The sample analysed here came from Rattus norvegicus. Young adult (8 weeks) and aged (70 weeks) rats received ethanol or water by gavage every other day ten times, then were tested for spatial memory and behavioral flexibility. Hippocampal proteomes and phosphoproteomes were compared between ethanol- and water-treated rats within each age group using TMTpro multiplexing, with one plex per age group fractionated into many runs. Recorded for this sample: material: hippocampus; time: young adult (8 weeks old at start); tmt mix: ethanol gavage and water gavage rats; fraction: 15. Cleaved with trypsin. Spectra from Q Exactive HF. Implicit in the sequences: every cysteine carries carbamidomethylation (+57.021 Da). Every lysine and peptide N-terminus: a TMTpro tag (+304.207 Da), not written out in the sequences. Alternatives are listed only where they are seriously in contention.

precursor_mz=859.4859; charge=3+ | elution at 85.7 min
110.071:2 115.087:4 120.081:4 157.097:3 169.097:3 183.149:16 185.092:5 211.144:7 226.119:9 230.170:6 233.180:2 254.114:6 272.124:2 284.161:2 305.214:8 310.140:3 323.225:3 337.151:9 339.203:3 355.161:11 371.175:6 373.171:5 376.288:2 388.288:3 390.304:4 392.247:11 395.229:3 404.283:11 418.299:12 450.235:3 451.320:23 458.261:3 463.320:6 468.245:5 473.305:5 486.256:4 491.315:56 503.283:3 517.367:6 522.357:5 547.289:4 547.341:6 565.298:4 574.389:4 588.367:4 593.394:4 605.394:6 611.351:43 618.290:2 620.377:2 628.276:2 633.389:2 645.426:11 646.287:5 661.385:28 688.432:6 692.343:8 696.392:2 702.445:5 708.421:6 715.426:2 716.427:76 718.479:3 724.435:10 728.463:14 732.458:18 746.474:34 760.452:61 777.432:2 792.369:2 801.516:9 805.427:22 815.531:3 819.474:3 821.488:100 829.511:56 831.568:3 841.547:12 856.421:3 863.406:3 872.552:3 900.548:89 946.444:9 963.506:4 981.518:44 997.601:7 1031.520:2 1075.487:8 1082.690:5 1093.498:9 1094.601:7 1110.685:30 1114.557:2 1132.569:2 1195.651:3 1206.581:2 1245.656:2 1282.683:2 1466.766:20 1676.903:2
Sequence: SVPQIAPLPSSTLCPICK, confident
Chemical formula: C102[13C]14H196N24[15N]4O32S2 | Calculated mass: 2575.4363 Da | Error: -0.2 ppm | Bonds covered: 16 of 17 | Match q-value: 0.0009 | Source protein: Protein bassoon (Bsn, O88778) | Position in protein: 154-171 | Organism: Rattus norvegicus | Specificity: one end was not made by the enzyme | Residues the ladder does not order: P9-S10
Interpreted peaks:
y1: 451.320
y2: 611.351
y3: 724.435
y4: 821.488
y5: 981.518
y6: 1094.601
y7: 1195.651
y8: 1282.683
y10: 1466.766
y12: 1676.903
b1: 392.247
b2: 491.315
b3: 588.367
b4: 716.427
b5: 829.511
b6: 900.548
b7: 997.601
b8: 1110.685
b2-H2O: 473.305
a2: 463.320
a4: 688.432
a5: 801.516
a6: 872.552
a8: 1082.690
int(PS-CO): 157.097
int(AP): 169.097
int(PL-CO): 183.149
int(PS): 185.092
int(PL): 211.144
int(PQ): 226.119
int(PSS-H2O): 254.114
int(PSS): 272.124
int(PQI): 339.203
int(LCP): 371.175
int(PSST): 373.171
int(PLPS): 395.229
int(PSSTL): 486.256
int(PQIAPL): 620.377
int(PSSTLC): 646.287
intact tag: 305.214